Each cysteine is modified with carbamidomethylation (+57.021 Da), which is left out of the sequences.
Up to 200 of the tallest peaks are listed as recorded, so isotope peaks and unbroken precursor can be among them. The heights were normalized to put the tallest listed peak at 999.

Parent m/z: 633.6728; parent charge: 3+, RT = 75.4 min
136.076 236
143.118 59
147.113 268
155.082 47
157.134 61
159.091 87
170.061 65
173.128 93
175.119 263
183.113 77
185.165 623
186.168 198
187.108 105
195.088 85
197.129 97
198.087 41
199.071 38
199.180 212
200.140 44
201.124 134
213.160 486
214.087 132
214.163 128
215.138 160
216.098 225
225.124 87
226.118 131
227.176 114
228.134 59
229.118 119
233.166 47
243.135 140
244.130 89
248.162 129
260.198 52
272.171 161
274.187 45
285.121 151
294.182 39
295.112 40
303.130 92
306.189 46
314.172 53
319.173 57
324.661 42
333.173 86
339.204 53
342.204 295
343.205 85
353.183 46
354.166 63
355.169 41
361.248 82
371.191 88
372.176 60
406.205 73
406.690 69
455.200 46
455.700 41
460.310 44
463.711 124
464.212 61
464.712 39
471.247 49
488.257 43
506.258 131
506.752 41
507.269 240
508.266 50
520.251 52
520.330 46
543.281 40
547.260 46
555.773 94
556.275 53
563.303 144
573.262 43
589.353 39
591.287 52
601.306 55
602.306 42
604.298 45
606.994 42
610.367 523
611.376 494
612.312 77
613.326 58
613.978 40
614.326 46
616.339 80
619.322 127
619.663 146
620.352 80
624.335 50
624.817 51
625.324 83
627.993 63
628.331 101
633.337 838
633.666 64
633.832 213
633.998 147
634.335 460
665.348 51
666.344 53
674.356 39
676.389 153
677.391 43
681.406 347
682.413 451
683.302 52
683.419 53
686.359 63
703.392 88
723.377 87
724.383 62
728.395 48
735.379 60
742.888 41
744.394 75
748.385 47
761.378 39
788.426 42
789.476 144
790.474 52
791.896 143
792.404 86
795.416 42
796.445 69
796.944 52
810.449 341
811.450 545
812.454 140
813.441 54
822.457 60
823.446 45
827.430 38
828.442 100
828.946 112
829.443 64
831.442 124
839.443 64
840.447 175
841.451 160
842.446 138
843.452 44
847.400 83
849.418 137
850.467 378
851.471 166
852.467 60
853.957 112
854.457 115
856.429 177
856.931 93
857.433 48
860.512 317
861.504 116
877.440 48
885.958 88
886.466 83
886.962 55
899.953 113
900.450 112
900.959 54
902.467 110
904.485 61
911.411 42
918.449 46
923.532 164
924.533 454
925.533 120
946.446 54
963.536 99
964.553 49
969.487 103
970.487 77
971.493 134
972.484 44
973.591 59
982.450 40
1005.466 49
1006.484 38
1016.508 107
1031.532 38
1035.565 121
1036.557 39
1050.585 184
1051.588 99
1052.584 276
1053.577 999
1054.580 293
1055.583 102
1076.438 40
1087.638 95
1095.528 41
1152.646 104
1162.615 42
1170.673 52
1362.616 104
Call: KN(+0.98)GGLGHM(+15.99)NIALLSDLTK
Probability: 0.98
Other candidates: -
Modified residues: deamidation on N2 and oxidation on M8 | Elemental formula: C81H139N23O27S | Calculated mass: 1897.9931 Da | Matched intensity: 16% | Bond coverage: 12 of 17 | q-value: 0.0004 | From protein: Thioredoxin-dependent peroxide reductase, mitochondrial (PRDX3, P30048) | Location: 149-166 | Precursor neutral mass: 1897.997 Da | Order taken from the database: G3-H7, S14-D15
Peak annotations: 147.113 y1, 226.118 b2-H2O, 244.130 b2, 248.162 y2, 324.661 b7-NH3^2, 333.173 b7^2, 361.248 y3, 406.690 b8^2, 455.200 b9-NH3^2, 455.700 b9-NH3^2+i, 463.711 b9^2, 464.212 b9^2+i, 464.712 b9^2+2i, 520.251 b10^2, 547.260 b11-NH3^2, 555.773 b11^2, 556.275 b11^2+i, 563.303 y5, 612.312 b12^2, 627.993 prec-NH3^3, 628.331 prec-NH3^3+i, 676.389 y6, 677.391 y6+i, 761.378 b15-NH3^2, 789.476 y7, 790.474 y7+i, 796.445 y16-CH4SO^2, 796.944 y16-CH4SO^2+i, 828.442 y16^2, 828.946 y16^2+i, 829.443 y16^2+2i, 853.957 y17-CH4SO^2, 854.457 y17-CH4SO^2+i, 860.512 y8, 877.440 y17-NH3^2, 885.958 y17^2, 886.466 y17^2+i, 886.962 y17^2+2i, 973.591 y9, 1087.638 y10, 1170.673 y11-CH4SO

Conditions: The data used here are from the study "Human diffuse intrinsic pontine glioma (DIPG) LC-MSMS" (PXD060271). Taxon: Homo sapiens. Recorded for this sample: material: cells; extract: anti-Flag immunoprecipitation. The digest was prepared with trypsin. Acquisition details: instrument Q Exactive HF, fragmentation HCD.